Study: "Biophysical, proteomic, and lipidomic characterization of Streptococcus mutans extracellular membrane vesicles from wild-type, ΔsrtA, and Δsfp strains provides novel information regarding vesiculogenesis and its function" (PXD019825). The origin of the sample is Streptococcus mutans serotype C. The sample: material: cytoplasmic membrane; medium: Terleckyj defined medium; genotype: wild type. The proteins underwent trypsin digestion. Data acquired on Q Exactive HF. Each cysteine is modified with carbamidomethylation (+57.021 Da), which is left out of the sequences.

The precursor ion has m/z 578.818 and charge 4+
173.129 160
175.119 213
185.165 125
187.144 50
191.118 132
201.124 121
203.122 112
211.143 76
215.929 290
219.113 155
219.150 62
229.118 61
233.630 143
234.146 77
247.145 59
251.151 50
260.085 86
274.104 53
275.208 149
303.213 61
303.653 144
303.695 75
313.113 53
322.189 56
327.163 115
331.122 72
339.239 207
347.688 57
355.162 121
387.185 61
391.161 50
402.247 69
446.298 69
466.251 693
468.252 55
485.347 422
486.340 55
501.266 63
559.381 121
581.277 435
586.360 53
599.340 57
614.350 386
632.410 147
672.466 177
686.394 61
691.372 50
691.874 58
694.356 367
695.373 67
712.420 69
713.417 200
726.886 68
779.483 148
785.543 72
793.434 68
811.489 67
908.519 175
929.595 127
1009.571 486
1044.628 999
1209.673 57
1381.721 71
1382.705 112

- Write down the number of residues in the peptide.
  21 amino acid residues.

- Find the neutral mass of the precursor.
  Evaluating 4 × (m/z − 1.00728) gives 2311.243 Da.

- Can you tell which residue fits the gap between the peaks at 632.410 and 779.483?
  Gap 147.073: phenylalanine (F), residue mass 147.068.

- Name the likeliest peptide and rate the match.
  VKADSIVFAGDSITEFFPLKK, probability 99%

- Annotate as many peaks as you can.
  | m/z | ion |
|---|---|
| 211.143 | b2-NH3 |
| 260.085 | int GDS |
| 274.104 | int ADS |
| 275.208 | y2 |
| 331.122 | int AGDS |
| 339.239 | int PLK |
| 387.185 | int ADSI |
| 391.161 | int FAGD |
| 485.347 | y4 |
| 501.266 | b5 |
| 586.360 | a6 |
| 614.350 | b6 |
| 632.410 | y5 |
| 691.372 | y12^2 |
| 691.874 | y12^2 iso1 |
| 694.356 | b14-NH3^2 |
| 713.417 | b7 |
| 726.886 | y13^2 |
| 779.483 | y6 |
| 908.519 | y7 |
| 1009.571 | y8 |
| 1209.673 | y10 |
| 1381.721 | y12 |
Another precursor seems to contribute: ALHDNFSIKEGLMTTIHAYTGDQMVLDGPHR [z=6] - y1 175.119, b3 322.189, y4 466.251, y5 581.277, y7 793.434